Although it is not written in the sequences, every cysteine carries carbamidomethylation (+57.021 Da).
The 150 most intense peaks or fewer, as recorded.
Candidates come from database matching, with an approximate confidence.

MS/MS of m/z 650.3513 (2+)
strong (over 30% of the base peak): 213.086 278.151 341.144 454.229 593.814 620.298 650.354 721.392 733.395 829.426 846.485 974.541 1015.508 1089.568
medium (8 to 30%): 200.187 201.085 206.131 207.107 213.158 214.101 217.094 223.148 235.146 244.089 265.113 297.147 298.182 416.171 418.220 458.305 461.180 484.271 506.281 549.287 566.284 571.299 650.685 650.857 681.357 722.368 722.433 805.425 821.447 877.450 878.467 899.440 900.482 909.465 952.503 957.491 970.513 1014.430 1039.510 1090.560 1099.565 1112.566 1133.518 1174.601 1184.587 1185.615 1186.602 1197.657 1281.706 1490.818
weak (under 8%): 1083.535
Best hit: IPDQLLNLDMK
Certainty: 0.99
Other candidates: none
PTMs: none
Chemical formula: C57H98N14O18S
Intensity explained: 41%
Cleavages seen: 7 of 10
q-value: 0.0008
Protein match: Transmembrane p24 trafficking protein 10 (LOC110522642, A0A8K9WR99)
Order taken from the database: N7-D9, M10-K11
Fragment matches: 278.151 [y2]; 298.182 [a3]; 454.229 [b4]; 593.814 [y10^2+]; 620.298 [y5]; 650.354 [precursor^2+]; 650.857 [precursor^2+ isotope]; 681.357 [internal PDQLLN]; 733.395 [y6]; 846.485 [y7]; 957.491 [y8-17]; 974.541 [y8]; 1089.568 [y9]; 1186.602 [y10]

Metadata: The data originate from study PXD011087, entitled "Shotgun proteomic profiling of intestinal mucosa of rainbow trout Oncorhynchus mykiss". The biological material was derived from Oncorhynchus mykiss. Experimental condition: material: posterior intestinal mucosa; treatment: Yersinia ruckeri biotype 1 (CSF007-82) bath exposure; time: 3 days post exposure; extract: FASP tryptic digest. Digestion of the proteins employed trypsin. For these measurements the instrument was TripleTOF 5600.